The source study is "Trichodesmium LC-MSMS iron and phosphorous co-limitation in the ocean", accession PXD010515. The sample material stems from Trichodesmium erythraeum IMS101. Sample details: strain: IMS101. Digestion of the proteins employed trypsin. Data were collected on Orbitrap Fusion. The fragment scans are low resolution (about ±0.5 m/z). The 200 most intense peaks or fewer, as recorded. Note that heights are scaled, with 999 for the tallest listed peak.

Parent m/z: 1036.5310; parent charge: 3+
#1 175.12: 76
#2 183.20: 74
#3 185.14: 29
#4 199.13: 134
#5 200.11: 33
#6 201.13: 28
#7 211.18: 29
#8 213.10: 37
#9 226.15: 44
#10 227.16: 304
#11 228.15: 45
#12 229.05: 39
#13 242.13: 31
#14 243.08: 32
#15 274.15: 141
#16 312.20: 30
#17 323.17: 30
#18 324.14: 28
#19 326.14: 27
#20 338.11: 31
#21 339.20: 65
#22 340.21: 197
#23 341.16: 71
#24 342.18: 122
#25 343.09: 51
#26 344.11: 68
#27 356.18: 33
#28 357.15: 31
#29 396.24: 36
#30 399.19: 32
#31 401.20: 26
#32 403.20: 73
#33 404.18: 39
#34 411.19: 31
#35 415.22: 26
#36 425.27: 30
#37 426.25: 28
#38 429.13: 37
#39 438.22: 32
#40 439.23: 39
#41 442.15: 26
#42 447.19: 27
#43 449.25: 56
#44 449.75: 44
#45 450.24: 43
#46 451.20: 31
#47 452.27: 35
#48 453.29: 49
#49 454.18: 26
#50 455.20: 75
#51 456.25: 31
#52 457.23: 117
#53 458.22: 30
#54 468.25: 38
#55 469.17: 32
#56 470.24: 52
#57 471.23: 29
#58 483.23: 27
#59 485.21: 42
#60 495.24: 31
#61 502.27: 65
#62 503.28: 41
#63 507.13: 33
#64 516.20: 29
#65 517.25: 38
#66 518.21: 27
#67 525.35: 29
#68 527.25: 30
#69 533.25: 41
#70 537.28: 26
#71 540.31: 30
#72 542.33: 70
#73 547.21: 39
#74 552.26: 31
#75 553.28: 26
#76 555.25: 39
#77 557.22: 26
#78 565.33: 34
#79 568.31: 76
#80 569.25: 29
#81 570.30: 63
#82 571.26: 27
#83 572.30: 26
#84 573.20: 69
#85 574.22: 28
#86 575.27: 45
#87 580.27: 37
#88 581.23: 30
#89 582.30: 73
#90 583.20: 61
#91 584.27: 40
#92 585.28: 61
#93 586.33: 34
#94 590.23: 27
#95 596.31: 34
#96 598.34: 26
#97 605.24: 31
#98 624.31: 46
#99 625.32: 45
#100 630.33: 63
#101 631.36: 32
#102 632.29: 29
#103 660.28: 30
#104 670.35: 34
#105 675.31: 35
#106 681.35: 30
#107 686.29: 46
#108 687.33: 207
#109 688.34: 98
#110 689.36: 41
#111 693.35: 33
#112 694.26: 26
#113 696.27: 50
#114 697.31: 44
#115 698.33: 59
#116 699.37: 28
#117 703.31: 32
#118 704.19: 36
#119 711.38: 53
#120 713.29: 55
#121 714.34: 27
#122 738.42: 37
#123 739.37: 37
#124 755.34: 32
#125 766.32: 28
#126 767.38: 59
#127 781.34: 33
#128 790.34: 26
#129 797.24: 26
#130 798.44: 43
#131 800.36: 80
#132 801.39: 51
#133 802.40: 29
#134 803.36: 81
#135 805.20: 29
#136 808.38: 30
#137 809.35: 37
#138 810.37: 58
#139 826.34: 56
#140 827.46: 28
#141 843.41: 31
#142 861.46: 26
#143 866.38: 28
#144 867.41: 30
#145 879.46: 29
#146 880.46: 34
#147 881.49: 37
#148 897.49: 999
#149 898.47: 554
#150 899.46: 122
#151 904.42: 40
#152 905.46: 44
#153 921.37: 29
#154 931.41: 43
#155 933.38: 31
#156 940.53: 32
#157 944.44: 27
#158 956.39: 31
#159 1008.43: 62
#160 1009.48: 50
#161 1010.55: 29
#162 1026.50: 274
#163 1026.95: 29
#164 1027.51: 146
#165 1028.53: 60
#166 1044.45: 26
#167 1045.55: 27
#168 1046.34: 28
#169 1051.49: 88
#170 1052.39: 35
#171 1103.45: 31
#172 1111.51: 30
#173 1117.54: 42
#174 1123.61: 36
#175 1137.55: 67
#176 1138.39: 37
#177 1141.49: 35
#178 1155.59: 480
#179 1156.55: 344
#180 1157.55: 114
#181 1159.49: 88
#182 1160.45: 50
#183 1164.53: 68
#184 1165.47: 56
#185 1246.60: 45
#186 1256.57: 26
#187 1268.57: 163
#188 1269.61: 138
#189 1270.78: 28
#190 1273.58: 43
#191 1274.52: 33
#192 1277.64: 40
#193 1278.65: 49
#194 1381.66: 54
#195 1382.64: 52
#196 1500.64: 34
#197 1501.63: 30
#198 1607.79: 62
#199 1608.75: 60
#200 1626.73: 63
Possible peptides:
1. LLDDIQGAM[Oxidation]EGLLDPELIEEPLGQVEVR	very high
Precursor mass error: -1.0 ppm | Protein match: Translation initiation factor IF-2 (infB, Q10XM3) | Location: 943-970 | Measured neutral mass: 3106.571 Da | Order not shown by the fragments: M9-G11, L12-D14, P15-E16
Peak identities:
175.12	y1
199.13	a2
227.16	b2
274.15	y2
342.18	b3
403.20	y3
457.23	b4
458.22	b4 M+1
502.27	y4
570.30	b5
571.26	b5 M+1
630.33	y5
631.36	y5 M+1
687.33	y6
688.34	y6 M+1
698.33	b6
699.37	b6 M+1
755.34	b7
800.36	y7
801.39	y7 M+1
826.34	b8
827.46	b8 M+1
897.49	y8
898.47	y8 M+1
1026.50	y9
1155.59	y10
1156.55	y10 M+1
1159.49	b11
1160.45	b11 M+1
1268.57	y11
1381.66	y12
1382.64	y12 M+1
1500.64	b14
1501.63	b14 M+1
1607.79	y14
1608.75	y14 M+1